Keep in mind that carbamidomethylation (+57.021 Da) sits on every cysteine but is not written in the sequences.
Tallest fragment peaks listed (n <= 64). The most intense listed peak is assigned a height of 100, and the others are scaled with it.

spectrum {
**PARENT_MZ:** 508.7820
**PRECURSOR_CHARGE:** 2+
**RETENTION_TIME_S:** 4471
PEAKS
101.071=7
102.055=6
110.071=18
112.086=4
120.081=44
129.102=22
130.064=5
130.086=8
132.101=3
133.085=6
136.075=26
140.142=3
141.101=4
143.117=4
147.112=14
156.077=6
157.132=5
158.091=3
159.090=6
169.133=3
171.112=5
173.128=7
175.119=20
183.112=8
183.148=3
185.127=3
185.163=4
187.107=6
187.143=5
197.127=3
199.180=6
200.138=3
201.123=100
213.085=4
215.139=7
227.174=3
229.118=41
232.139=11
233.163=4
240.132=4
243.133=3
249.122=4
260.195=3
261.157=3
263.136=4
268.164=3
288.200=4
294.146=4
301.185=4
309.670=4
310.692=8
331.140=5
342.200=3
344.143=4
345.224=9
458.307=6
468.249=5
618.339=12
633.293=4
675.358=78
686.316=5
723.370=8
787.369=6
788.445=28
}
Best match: DLIGCIIGR
ID confidence: firm
PTMs: only the fixed ones
Theoretical neutral mass: 1015.5485 Da
Precursor mass error: +1.0 ppm
Precursor neutral mass: 1015.549 Da
Fragment ions: 175.119 = y(1), 232.139 = y(2), 345.224 = y(3), 458.307 = y(4), 618.339 = y(5), 309.670 = y(5)++, 675.358 = y(6), 788.445 = y(7), 229.118 = b(2), 342.200 = b(3), 158.091 = y(1)-NH3, 201.123 = a(2), 143.117 = internal IG-CO, 171.112 = internal IG, 199.180 = internal LI-CO, 227.174 = internal LI, 331.140 = internal IGC, 112.086 = imm. R-NH3

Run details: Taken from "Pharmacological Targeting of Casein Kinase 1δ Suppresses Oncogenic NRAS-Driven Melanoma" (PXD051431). Sample: Homo sapiens. Experimental condition: material: cells; treatment: bait: FLAG-S-USP46; extract: tandem affinity purification (anti-FLAG then S-protein). Protease used: trypsin. For these measurements the instrument was Q Exactive and fragmentation was done by HCD.